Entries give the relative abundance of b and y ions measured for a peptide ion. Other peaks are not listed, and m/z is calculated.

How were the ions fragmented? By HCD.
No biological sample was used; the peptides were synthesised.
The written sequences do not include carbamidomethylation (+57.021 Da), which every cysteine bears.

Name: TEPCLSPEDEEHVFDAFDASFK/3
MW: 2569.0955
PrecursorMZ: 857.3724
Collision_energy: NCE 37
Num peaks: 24
147.113 69 y1
231.098 64 b2
294.181 77 y2
328.150 7 b3
381.213 68 y3
452.250 85 y4
567.277 29 y5
642.306 8 y11++
714.346 25 y6
771.349 7 y13++
785.383 47 y7
828.862 9 y14++
893.384 6 y15++
900.410 33 y8
941.910 44 y16++
985.426 21 y17++
1041.968 7 y18++
1047.478 100 y9
1121.984 7 y19++
1146.547 37 y10
1170.510 6 y20++
1283.605 22 y11
1412.648 7 y12
1656.718 5 y14

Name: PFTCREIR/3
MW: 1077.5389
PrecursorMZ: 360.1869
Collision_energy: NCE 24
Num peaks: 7
175.119 4 y1
245.128 2 b2
288.203 11 y2
367.192 2 y5++
417.246 1 y3
417.716 43 y6++
491.250 100 y7++

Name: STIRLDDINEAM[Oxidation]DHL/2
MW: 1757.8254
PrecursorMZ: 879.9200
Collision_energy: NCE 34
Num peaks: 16
269.161 87 y2
384.188 23 y3
458.272 13 b4
514.772 7 b9++
531.223 10 y4
571.356 7 b5
579.293 10 b10++
602.260 9 y5
686.383 29 b6
801.410 100 b7
914.494 26 b8
1028.537 26 b9
1157.580 46 b10
1228.617 34 b11
1375.652 9 b12
1490.679 30 b13

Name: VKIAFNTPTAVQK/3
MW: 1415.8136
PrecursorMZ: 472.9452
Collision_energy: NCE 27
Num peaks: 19
147.113 7 y1
228.171 13 b2
275.171 8 y2
322.192 49 y6++
337.205 3 b6++
341.255 3 b3
372.716 6 y7++
374.240 9 y3
387.729 7 b7++
412.292 4 b4
445.277 13 y4
546.325 21 y5
559.360 6 b5
643.377 100 y6
659.380 3 y12++
673.403 14 b6
744.425 5 y7
774.451 6 b7
858.468 2 y8

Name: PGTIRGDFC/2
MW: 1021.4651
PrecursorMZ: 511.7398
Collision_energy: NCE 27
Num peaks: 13
155.081 16 b2
179.048 100 y1
256.129 8 b3
326.117 23 y2
349.185 12 b7++
422.719 16 b8++
525.314 5 b5
654.266 8 y5
697.363 38 b7
767.350 16 y6
844.431 52 b8
868.398 30 y7
925.420 70 y8

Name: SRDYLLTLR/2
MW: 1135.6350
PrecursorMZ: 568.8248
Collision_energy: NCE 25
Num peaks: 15
175.119 100 y1
244.140 28 b2
288.203 9 y2
359.167 47 b3
389.251 15 y3
425.227 2 b7++
502.335 17 y4
522.231 3 b4
525.309 4 y8++
615.419 11 y5
748.399 12 b6
778.482 21 y6
849.446 13 b7
893.509 28 y7
962.531 25 b8

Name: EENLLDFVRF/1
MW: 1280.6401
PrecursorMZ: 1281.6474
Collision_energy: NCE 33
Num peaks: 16
259.092 2 b2
322.187 4 y2
373.135 16 b3
421.256 17 y3
486.219 17 b4
568.324 100 y4
599.304 6 b5
683.351 7 y5
714.330 9 b6
796.435 3 y6
861.399 7 b7
909.519 5 y7
960.467 4 b8
1023.562 25 y8
1116.568 21 b9
1152.605 12 y9

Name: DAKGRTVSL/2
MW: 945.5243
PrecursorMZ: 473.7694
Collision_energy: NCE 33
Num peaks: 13
132.102 18 y1
187.071 7 b2
219.134 27 y2
315.166 4 b3
364.706 7 b7++
380.737 44 y7++
408.222 11 b8++
416.256 28 y8++
575.351 5 y5
632.373 100 y6
728.405 12 b7
760.468 40 y7
815.437 4 b8

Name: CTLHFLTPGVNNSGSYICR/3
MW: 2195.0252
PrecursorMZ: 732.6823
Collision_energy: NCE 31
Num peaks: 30
175.119 16 y1
262.086 2 b2
306.152 1 y4++
335.150 26 y2
375.170 2 b3
386.694 1 b6++
437.218 8 b7++
448.234 24 y3
485.744 2 b8++
512.229 26 b4
514.255 11 b9++
563.789 2 b10++
611.297 31 y4
620.811 1 b11++
659.297 34 b5
662.309 34 y12++
698.329 27 y5
712.833 6 y13++
721.348 6 b13++
755.350 100 y6
772.381 39 b6
842.383 63 y7
873.429 71 b7
956.425 35 y8
1027.503 32 b9
1070.468 36 y9
1126.571 15 b10
1169.537 4 y10
1226.558 5 y11
1240.614 5 b11

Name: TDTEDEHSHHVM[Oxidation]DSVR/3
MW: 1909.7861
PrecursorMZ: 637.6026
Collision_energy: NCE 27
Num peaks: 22
175.119 7 y1
217.082 45 b2
318.130 10 b3
361.219 10 y3
430.208 21 y7++
498.738 7 y8++
542.254 17 y9++
562.199 3 b5
595.229 14 b10++
610.783 21 y10++
623.282 21 y5
644.763 7 b11++
675.304 21 y11++
722.350 14 y6
732.818 45 y12++
775.794 7 b13++
797.339 34 y13++
828.301 3 b7
847.863 100 y14++
859.409 3 y7
905.376 17 y15++
1052.392 7 b9

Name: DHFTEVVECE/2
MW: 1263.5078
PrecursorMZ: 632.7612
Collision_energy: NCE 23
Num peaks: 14
148.060 50 y1
253.093 3 b2
308.091 100 y2
400.162 5 b3
414.698 8 b7++
437.134 34 y3
479.219 15 b8++
501.209 5 b4
536.202 12 y4
630.252 19 b5
635.271 4 y5
729.320 56 b6
828.389 72 b7
957.431 74 b8

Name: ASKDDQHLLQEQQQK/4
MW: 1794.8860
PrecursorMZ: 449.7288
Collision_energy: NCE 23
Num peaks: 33
147.113 18 y1
159.076 7 b2
259.116 1 b5++
266.148 5 y4++
275.171 10 y2
287.171 2 b3
299.147 2 b8+++
330.669 3 y5++
336.842 3 b9+++
379.528 17 b10+++
391.675 18 b7++
402.198 2 b4
403.230 30 y3
422.542 10 b11+++
448.217 69 b8++
465.228 7 b12+++
465.572 5 y11+++
504.759 100 b9++
507.915 4 b13+++
517.225 7 b5
531.289 29 y4
546.613 2 y13+++
550.601 2 b14+++
568.788 93 b10++
575.624 5 y14+++
633.310 58 b11++
660.331 22 y5
697.339 12 b12++
697.855 5 y11++
761.368 4 b13++
782.343 4 b7
895.427 3 b8
1008.511 3 b9

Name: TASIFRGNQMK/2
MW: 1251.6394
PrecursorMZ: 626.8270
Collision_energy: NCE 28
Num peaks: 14
147.113 57 y1
173.092 43 b2
260.124 14 b3
278.153 43 y2
488.254 29 b9++
540.785 100 y9++
576.303 43 y10++
577.276 14 y5
733.377 14 y6
847.442 29 b8
880.446 43 y7
975.501 86 b9
1080.562 57 y9
1106.541 71 b10